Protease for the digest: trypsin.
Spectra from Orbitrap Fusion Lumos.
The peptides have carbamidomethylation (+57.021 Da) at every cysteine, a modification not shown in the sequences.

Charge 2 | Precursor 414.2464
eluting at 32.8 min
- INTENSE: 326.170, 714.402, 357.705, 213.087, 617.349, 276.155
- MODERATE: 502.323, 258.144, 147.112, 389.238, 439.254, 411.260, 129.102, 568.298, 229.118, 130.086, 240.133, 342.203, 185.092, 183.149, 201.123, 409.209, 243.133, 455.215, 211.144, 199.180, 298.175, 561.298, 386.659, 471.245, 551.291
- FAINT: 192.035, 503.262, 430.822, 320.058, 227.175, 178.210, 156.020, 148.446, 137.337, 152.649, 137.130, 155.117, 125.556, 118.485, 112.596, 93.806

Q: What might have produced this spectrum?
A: IPDLIEK [0.99]

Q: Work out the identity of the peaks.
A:
y1-H2O: 129.10
y1-NH3: 130.09
y1: 147.11
a2: 183.15
internal PD-CO: 185.09
internal LI-CO: 199.18
internal DL-CO: 201.12
b2: 211.14
internal PD: 213.09
internal LI: 227.18
internal DL: 229.12
internal IE: 243.13
y2-H2O: 258.14
y2: 276.16
a3: 298.18
b3: 326.17
internal DLI: 342.20
y6²⁺: 357.71
y3: 389.24
a4: 411.26
b4: 439.25
internal DLIE: 471.25
y4: 502.32
internal PDLIE: 568.30
y5: 617.35
y6: 714.40

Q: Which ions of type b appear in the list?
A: b2, b3 and b4.

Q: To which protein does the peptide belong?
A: PASTA domain containing protein (Fjoh_2619, A5FGL5), residues 116 to 122.

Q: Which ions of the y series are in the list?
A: y1, y2, y3, y4, y5 and y6.

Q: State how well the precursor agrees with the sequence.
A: Calculated m/z: 414.2473; error: -2.1 ppm.